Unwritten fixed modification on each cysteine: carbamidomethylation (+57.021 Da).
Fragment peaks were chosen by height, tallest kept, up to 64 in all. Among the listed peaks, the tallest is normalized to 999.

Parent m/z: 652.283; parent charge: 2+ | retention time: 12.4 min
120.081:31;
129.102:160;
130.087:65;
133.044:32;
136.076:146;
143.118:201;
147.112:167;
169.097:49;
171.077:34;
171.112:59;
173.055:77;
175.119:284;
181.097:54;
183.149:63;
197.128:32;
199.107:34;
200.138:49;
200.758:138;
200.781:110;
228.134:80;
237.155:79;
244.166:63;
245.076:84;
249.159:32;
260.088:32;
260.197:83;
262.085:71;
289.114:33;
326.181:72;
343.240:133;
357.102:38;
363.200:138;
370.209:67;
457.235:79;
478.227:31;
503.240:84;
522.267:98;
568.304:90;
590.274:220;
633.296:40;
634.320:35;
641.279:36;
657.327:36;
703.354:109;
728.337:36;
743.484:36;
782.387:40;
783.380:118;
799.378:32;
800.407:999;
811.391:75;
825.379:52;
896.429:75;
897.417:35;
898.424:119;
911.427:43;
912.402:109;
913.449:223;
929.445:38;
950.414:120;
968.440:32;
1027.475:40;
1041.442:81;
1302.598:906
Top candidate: DGSDEPISCPAR
Match confidence: confident
Modified residues: only the fixed ones
Monoisotopic mass: 1302.5510 Da
Share of listed intensity explained: 31%
Bond coverage: 8 of 11
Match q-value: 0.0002
Taxon: Apis mellifera
Neutral mass: 1302.551 Da
Order not fixed by the main ion series: D1-G2, C9-A11
Interpreted peaks:
m/z 175.12: y1
m/z 503.24: y4
m/z 590.27: y5
m/z 703.35: y6
m/z 800.41: y7
m/z 929.45: y8
m/z 173.06: b2
m/z 260.09: b3
m/z 326.18: y3-NH3
m/z 782.39: y7-H2O
m/z 783.38: y7-NH3
m/z 357.10: b4-H2O
m/z 133.04: Imm-C(cam)

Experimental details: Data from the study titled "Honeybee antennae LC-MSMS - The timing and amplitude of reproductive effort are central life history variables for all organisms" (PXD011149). The analysed material came from Apis mellifera. The proteins underwent trypsin digestion. Source instrument: Q Exactive.